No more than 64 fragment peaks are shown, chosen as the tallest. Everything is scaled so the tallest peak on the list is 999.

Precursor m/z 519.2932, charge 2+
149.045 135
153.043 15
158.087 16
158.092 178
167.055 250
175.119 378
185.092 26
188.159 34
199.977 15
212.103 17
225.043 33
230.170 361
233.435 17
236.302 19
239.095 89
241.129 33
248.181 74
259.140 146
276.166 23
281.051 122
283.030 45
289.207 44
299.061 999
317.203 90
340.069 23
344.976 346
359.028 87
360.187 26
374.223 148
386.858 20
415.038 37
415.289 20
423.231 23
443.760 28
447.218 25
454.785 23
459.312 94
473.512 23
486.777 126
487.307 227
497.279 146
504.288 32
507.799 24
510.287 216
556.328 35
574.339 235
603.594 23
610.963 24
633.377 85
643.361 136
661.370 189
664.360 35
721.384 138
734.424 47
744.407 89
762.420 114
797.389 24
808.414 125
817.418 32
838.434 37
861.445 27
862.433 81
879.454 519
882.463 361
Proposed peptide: (+229.16)-SGLSSTTR
Match confidence: high
PTMs: a TMT 6/10/11-plex tag on the N-terminus
Theoretical neutral mass: 1036.5716 Da
Precursor error: +0.3 ppm
Share of listed intensity explained: 42%
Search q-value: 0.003
Fragment assignments:
- y1 +R, 175.119
- y2 +T, 276.166
- y6, 664.360
- y7 +G, 721.384
- b1 +(+229.16)-S, 317.203
- b2 +G, 374.223
- b3 +L, 487.307
- b4 +S, 574.339
- b5 +S, 661.370
- b6 +T, 762.420
- y1-NH3, 158.092
- y2-NH3, 259.140
- y3-NH3, 360.187
- y4-NH3, 447.218
- b4-H2O, 556.328
- b5-H2O, 643.361
- b6-H2O, 744.407
- a1, 289.207
- a3, 459.312
- a5, 633.377
- a6, 734.424
- parent-H2O++, 510.287
- cleaved tag, 230.170

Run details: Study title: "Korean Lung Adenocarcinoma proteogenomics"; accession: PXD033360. This one is from Homo sapiens. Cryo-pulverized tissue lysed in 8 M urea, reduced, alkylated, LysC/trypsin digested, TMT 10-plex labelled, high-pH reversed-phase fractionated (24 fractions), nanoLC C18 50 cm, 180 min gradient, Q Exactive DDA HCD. Sample details: material: lung tissue; clinical group: never-smoker lung adenocarcinoma without EGFR or ALK alteration; extract: tryptic peptides, high-pH reversed-phase fraction, global proteome; fraction: 12. Digested with trypsin. Precursors were fragmented using HCD; instrument: Q Exactive.